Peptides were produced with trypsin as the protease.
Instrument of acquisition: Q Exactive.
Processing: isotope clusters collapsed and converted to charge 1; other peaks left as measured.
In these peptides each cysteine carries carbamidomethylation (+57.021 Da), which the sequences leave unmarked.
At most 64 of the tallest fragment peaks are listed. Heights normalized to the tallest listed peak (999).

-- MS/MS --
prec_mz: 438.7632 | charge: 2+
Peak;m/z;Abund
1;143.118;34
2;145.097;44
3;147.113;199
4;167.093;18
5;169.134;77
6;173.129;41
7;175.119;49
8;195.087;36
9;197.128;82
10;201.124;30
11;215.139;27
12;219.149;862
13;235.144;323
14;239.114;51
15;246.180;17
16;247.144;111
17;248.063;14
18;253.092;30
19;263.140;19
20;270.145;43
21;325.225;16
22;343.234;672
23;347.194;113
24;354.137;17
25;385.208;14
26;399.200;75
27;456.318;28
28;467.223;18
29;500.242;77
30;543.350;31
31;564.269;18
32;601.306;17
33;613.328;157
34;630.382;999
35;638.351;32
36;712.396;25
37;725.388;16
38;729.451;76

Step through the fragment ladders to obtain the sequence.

At charge 2+, a precursor m/z of 438.7632 gives a neutral mass of 875.512 Da.

We read the y series from the C-terminus, starting from water plus a proton (19.018):
y1 147.113: +128.095 = K
y2 246.180: +99.067 = V
y3 343.234: +97.054 = P
y4 456.318: +113.084 = L/I
y5 543.350: +87.032 = S
y6 630.382: +87.032 = S
y7 729.451: +99.069 = V
From the end of the y ladder to the whole peptide (MH+): 147.07 = F

Sequence matched: FVSSLPVK (theoretical mass 875.512 Da). Note that the steps do not separate L from I.

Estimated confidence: confident
Peaks accounted for: y(6) (630.382) | a(2) (219.149) | y(3) (343.234) | y(1) (147.113) | b(6)-H2O (613.328) | b(2) (247.144) | int. PV (197.128) | int. PV-CO (169.134) | y(7) (729.451) | int. SL-CO (173.129) | y(5) (543.350) | int. SL (201.124) | y(4) (456.318) | b(7)-H2O (712.396) | y(2) (246.180) | y(3)-H2O (325.225) | int. SSLP (385.208)